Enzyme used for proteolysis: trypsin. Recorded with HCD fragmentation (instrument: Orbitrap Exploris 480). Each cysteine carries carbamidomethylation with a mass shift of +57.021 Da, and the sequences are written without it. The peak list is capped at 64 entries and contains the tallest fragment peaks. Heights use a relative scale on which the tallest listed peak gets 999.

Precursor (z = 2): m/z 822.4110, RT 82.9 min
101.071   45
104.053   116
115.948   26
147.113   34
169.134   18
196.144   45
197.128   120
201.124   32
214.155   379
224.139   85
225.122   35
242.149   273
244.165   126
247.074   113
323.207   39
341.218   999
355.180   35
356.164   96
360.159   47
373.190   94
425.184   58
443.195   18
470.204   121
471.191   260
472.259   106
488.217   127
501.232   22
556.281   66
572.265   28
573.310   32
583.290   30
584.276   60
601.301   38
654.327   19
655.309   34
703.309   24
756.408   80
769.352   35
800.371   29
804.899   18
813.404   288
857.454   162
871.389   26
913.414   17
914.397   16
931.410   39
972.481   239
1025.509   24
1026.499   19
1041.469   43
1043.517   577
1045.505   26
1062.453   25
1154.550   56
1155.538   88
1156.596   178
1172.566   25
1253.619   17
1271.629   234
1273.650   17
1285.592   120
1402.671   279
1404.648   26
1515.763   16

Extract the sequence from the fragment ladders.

The neutral mass of the precursor (m/z 822.4110, 2+) is 1642.807 Da.

y ladder, starting at 19.018 for water plus a proton, read from the C-terminus:
y1 147.113: +128.095 = K
y2 244.165: +97.052 = P
y3 341.218: +97.053 = P
y4 472.259: +131.041 = M
y? 756.408: +284.149 = a gap, perhaps Q + R
y? 857.454: +101.046 = T
y? 972.481: +115.027 = D
y? 1043.517: +71.036 = A
y? 1156.596: +113.079 = L/I
y? 1271.629: +115.033 = D
y? 1402.671: +131.042 = M
y? 1515.763: +113.092 = L/I
How far from the last y ion to MH+? 128.05 = Q

b ions, from the N-terminus, starting at a proton (1.007):
b2 242.149: +241.142 = a gap, perhaps L/I + Q
b3 373.190: +131.041 = M
b4 488.217: +115.027 = D
b5 601.301: +113.084 = L/I
b? 1172.566: +571.265 = a stretch that the mass alone does not identify

Combined: QLMDLADT(284.149 Da)MPPK. These steps give only the mass of each gap. L is written for L/I.

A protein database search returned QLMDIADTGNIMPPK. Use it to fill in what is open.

GNI accounts for the 284.149 gap (calc. 284.148).
Peptide mass: 1642.806 Da (calculated).

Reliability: 99%
Fragment assignments:
y1	147.113
y2	244.165
y3	341.218
y4	472.259
y7	756.408
y8	857.454
y9	972.481
y10	1043.517
y11	1156.596
y12	1271.629
y13	1402.671
y14	1515.763
b2	242.149
b3	373.190
b4	488.217
b5	601.301
b11	1172.566
y3-H2O	323.207
y10-H2O	1025.509
y10-NH3	1026.499
y12-H2O	1253.619
b2-H2O	224.139
b2-NH3	225.122
b3-H2O	355.180
b3-NH3	356.164
b4-H2O	470.204
b4-NH3	471.191
b5-H2O	583.290
b5-NH3	584.276
b6-H2O	654.327
b6-NH3	655.309
b7-H2O	769.352
b8-NH3	871.389
b10-H2O	1041.469
b11-H2O	1154.550
b11-NH3	1155.538
b12-H2O	1285.592
a1	101.071
a2	214.155
a5	573.310
p-H2O²⁺	813.404
int(MD)	247.074
int(LMD)	360.159
M immonium	104.053